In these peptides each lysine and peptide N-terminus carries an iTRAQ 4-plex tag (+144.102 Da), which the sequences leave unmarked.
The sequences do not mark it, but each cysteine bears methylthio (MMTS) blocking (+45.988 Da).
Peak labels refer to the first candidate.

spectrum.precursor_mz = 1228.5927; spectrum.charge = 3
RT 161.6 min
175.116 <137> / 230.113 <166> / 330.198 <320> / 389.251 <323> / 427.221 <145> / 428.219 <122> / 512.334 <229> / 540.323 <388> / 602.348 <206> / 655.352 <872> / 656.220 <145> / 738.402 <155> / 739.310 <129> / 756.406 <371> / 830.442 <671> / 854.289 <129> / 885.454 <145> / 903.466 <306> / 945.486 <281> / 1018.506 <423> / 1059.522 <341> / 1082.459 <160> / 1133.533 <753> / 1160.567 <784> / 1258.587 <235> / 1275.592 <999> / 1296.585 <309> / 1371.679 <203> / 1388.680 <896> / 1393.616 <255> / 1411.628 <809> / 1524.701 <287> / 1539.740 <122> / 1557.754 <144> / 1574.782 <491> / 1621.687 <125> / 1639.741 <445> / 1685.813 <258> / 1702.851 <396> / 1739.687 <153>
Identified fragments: 175.12 -> y1+ +R, 389.25 -> y3+ +TI, 830.44 -> y7+, 945.49 -> y8+ +D, 1059.52 -> y9+ +N, 1160.57 -> y10+ +T, 1275.59 -> y11+ +D, 1388.68 -> y12+ +L, 1574.78 -> y13+ +W, 540.32 -> b5+, 655.35 -> b6+ +D, 756.41 -> b7+ +T, 903.47 -> b8+ +F, 1018.51 -> b9+ +D, 1133.53 -> b10+ +D, 1296.59 -> b11+ +Y, 1411.63 -> b12+ +D, 1524.70 -> b13+ +L, 1639.74 -> b14+ +D, 1258.59 -> y11-NH3+, 1557.75 -> y13-NH3+, 1685.81 -> y14-NH3+, 738.40 -> b7-H2O+, 885.45 -> b8-H2O+, 1393.62 -> b12-H2O+, 1621.69 -> b14-H2O+, 512.33 -> a5+, 230.11 -> int TQ, 427.22 -> int PIDT
Proposed sequence: AGGPIDTFDDYDLDTQLQWLDTNDNNNVTIR
Match confidence: secure
PTMs: only the fixed ones; Monoisotopic mass: 3682.7145 Da; Explained intensity: 85%; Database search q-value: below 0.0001; Precursor neutral mass: 3682.756 Da

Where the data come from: The sample originates from Acidithiobacillus ferrooxidans ATCC 53993. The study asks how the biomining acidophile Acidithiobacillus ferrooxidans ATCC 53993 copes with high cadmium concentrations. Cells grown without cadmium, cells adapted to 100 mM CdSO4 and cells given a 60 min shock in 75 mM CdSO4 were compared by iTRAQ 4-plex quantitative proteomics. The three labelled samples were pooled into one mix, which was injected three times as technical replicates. Experimental condition: strain: ATCC 53993; material: cells; itraq mix: control (114), adapted to 100 mM CdSO4 (115), 60 min shock in 75 mM CdSO4 (116). Proteins were cut into peptides with trypsin. Data acquired on TripleTOF 5600.